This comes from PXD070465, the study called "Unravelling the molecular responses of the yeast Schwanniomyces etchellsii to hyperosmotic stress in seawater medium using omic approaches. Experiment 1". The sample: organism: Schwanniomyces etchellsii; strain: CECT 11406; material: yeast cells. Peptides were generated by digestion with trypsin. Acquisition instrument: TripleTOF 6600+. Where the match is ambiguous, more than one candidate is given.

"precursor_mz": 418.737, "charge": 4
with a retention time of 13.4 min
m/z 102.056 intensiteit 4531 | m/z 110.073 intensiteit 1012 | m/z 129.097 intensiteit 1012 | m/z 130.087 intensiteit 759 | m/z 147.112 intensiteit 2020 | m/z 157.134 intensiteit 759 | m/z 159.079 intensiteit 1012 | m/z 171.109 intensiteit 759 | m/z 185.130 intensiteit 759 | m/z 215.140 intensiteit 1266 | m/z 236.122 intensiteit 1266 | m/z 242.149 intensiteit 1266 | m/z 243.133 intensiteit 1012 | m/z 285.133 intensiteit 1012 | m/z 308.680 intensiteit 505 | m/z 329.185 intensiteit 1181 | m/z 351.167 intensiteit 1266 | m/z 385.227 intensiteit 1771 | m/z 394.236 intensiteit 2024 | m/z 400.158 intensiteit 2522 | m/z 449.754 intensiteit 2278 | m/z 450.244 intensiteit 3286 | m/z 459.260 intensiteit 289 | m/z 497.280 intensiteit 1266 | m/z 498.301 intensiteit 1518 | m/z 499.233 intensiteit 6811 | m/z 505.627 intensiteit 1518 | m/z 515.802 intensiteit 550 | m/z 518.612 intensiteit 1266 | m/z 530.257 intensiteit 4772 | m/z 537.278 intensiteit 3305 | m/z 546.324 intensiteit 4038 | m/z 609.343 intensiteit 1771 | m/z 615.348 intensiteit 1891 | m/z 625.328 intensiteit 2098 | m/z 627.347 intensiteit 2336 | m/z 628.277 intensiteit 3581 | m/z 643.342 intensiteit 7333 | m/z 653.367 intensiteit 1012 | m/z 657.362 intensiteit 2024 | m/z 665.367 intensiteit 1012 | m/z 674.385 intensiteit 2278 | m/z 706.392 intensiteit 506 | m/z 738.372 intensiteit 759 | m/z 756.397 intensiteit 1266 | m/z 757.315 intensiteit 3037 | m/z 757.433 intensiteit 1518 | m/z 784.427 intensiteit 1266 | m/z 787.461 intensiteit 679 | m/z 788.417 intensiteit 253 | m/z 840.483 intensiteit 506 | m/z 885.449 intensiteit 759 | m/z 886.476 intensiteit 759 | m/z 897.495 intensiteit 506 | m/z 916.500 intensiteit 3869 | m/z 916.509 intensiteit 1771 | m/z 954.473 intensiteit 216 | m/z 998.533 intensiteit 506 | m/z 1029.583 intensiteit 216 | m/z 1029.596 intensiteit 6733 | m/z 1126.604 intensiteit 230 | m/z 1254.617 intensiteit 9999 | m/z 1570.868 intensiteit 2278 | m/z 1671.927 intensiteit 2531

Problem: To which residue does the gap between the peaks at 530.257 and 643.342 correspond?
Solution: Difference 113.085, in line with leucine or isoleucine (L/I) (residue mass 113.084).

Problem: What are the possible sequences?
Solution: TGDKQILEIQEAAKK
Probability correct: 0.99

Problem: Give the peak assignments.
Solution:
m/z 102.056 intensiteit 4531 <Imm-E> | m/z 110.073 intensiteit 1012 <none> | m/z 129.097 intensiteit 1012 <none> | m/z 130.087 intensiteit 759 <y1-17> | m/z 147.112 intensiteit 2020 <y1> | m/z 157.134 intensiteit 759 <none> | m/z 159.079 intensiteit 1012 <b2> | m/z 171.109 intensiteit 759 <none> | m/z 185.130 intensiteit 759 <none> | m/z 215.140 intensiteit 1266 <int. LE-28> | m/z 236.122 intensiteit 1266 <none> | m/z 242.149 intensiteit 1266 <int. QI> | m/z 243.133 intensiteit 1012 <int. LE> | m/z 285.133 intensiteit 1012 <none> | m/z 308.680 intensiteit 505 <none> | m/z 329.185 intensiteit 1181 <y6-17^2> | m/z 351.167 intensiteit 1266 <none> | m/z 385.227 intensiteit 1771 <y7-18^2> | m/z 394.236 intensiteit 2024 <y7^2> | m/z 400.158 intensiteit 2522 <none> | m/z 449.754 intensiteit 2278 <y8-18^2> | m/z 450.244 intensiteit 3286 <y8-17^2> | m/z 459.260 intensiteit 289 <none> | m/z 497.280 intensiteit 1266 <none> | m/z 498.301 intensiteit 1518 <none> | m/z 499.233 intensiteit 6811 <none> | m/z 505.627 intensiteit 1518 <none> | m/z 515.802 intensiteit 550 <none> | m/z 518.612 intensiteit 1266 <none> | m/z 530.257 intensiteit 4772 <b5> | m/z 537.278 intensiteit 3305 <none> | m/z 546.324 intensiteit 4038 <y5> | m/z 609.343 intensiteit 1771 <none> | m/z 615.348 intensiteit 1891 <a6> | m/z 625.328 intensiteit 2098 <b6-18> | m/z 627.347 intensiteit 2336 <y11-17^2> | m/z 628.277 intensiteit 3581 <none> | m/z 643.342 intensiteit 7333 <b6> | m/z 653.367 intensiteit 1012 <none> | m/z 657.362 intensiteit 2024 <y6-17> | m/z 665.367 intensiteit 1012 <none> | m/z 674.385 intensiteit 2278 <y6> | m/z 706.392 intensiteit 506 <none> | m/z 738.372 intensiteit 759 <none> | m/z 756.397 intensiteit 1266 <none> | m/z 757.315 intensiteit 3037 <none> | m/z 757.433 intensiteit 1518 <y13^2> | m/z 784.427 intensiteit 1266 <none> | m/z 787.461 intensiteit 679 <y7> | m/z 788.417 intensiteit 253 <none> | m/z 840.483 intensiteit 506 <none> | m/z 885.449 intensiteit 759 <none> | m/z 886.476 intensiteit 759 <none> | m/z 897.495 intensiteit 506 <none> | m/z 916.500 intensiteit 3869 <none> | m/z 916.509 intensiteit 1771 <y8> | m/z 954.473 intensiteit 216 <none> | m/z 998.533 intensiteit 506 <b9> | m/z 1029.583 intensiteit 216 <none> | m/z 1029.596 intensiteit 6733 <y9> | m/z 1126.604 intensiteit 230 <b10> | m/z 1254.617 intensiteit 9999 <none> | m/z 1570.868 intensiteit 2278 <y14> | m/z 1671.927 intensiteit 2531 <parent>
Likely also present: HFDVEEITHK (3+), giving 285.13 [b2], 400.16 [b3], 498.30 [y4], 499.23 [b4], 628.28 [b5], 757.32 [b6]